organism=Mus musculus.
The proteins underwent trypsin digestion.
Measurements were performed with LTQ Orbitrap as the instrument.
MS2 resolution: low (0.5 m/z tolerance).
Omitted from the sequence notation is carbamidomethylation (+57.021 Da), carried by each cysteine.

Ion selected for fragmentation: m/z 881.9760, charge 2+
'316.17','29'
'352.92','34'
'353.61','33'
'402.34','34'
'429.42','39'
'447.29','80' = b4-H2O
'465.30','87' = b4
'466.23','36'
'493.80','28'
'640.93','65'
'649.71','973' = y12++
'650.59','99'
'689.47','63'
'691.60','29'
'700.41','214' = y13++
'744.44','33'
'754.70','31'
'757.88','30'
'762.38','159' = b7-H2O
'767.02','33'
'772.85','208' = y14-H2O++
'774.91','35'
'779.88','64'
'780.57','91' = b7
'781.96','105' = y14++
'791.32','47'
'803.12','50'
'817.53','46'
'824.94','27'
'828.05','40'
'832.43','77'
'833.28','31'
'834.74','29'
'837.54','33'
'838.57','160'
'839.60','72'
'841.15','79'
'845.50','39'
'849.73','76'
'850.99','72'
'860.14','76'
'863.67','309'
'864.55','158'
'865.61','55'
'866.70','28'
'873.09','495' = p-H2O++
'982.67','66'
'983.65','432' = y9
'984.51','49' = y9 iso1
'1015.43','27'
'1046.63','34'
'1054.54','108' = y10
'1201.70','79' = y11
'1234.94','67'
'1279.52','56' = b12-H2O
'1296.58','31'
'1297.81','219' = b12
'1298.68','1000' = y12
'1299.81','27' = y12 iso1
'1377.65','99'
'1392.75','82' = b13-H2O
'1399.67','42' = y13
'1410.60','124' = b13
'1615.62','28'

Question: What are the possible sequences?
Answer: VTYTPM(ox)APGSYLISIK(+6)
Conf.: confident

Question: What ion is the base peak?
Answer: Peak at m/z 1298.68, assigned y12: the last 12 residues (PMAPGSYLISIK), charge 1+.

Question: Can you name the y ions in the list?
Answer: y9, y10, y11, y12, y13 and y14.